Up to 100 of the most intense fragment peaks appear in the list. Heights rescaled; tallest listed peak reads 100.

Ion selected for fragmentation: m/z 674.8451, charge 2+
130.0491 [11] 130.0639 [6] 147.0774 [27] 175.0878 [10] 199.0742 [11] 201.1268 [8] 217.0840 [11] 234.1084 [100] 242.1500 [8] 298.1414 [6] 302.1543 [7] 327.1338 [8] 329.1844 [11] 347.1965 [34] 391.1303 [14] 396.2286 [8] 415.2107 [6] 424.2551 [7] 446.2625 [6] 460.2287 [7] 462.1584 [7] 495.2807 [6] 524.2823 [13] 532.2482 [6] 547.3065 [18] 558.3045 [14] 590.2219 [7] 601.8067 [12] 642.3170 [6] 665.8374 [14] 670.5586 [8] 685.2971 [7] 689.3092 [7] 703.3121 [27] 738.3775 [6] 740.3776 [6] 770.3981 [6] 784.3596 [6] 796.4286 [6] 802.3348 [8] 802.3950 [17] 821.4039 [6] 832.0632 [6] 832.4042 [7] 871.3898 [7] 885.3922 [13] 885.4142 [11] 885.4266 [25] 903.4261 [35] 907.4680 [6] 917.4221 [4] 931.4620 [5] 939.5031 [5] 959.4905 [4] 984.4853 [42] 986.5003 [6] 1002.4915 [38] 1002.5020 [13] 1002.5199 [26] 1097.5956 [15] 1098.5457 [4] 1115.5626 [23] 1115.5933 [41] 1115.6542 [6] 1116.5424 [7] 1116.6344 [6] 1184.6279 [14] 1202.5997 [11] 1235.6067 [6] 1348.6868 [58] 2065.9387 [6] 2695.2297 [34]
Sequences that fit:
1. LGAAM[+15.9949]GADVTVLSQ (confident)
Modified residues: oxidation on M5
Formula: C56H97N15O21S
Share of listed intensity explained: 55%
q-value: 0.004
Termini: one end was not made by the enzyme
Order taken from the database: G2-A3, A4-M5, G6-D8
Annotation: 130.0491 y1-NH3 | 147.0774 y1 | 217.0840 y2-NH3 | 234.1084 y2 | 242.1500 b3 | 329.1844 y3-H2O | 347.1965 y3 | 391.1303 M[+15.9949]GAD internal | 446.2625 y4 | 460.2287 b5 | 524.2823 b7-CH4SO | 547.3065 y5 | 665.8374 precursor-H2O++ | 685.2971 b8-H2O | 703.3121 b8 | 738.3775 b9-CH4SO | 784.3596 b9-H2O | 885.4142 b10-H2O | 903.4261 b10 | 984.4853 b11-H2O | 1002.4915 b11 | 1115.5626 b12 | 1202.5997 b13 | 1235.6067 y13 | 1348.6868 precursor

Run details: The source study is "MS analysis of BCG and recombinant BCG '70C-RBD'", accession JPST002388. Sample details: organism: Mycobacterium bovis BCG; medium: Sauton medium; extract: SDS-PAGE gel band, in-gel trypsin digest. Protease: trypsin. Acquisition instrument: TripleTOF 5600.